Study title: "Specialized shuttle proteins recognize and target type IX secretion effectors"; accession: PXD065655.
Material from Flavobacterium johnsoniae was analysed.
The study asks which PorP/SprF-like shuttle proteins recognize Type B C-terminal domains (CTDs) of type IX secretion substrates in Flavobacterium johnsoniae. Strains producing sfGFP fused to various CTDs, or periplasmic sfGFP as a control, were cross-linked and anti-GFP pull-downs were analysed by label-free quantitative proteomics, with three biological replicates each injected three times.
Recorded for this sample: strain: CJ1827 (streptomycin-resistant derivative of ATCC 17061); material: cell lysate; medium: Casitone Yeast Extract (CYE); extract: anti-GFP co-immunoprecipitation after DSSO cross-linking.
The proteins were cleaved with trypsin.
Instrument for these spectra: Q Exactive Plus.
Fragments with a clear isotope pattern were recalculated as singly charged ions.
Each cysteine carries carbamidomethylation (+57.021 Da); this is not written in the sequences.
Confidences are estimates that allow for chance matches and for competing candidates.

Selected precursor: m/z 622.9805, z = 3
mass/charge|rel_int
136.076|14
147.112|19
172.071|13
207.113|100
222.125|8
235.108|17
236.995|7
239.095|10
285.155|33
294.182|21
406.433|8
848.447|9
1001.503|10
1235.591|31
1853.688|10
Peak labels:
147.112 → y1
294.182 → y2
1001.503 → y8
1235.591 → y10
235.108 → b2
207.113 → a2
172.071 → internal NG
285.155 → internal NGL
Hits:
* SFNGLISFTTFDKDFK | 90%
Elemental formula: C88H127N19O26; Calculated monoisotopic mass: 1865.9200 Da; Error: -0.2 ppm; Intensity explained: 79%; Bond coverage: 5 of 15; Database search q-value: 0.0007; Organism: Flavobacterium johnsoniae; Order taken from the database: S1-F2, N3-I6, S7-F8, T9-D14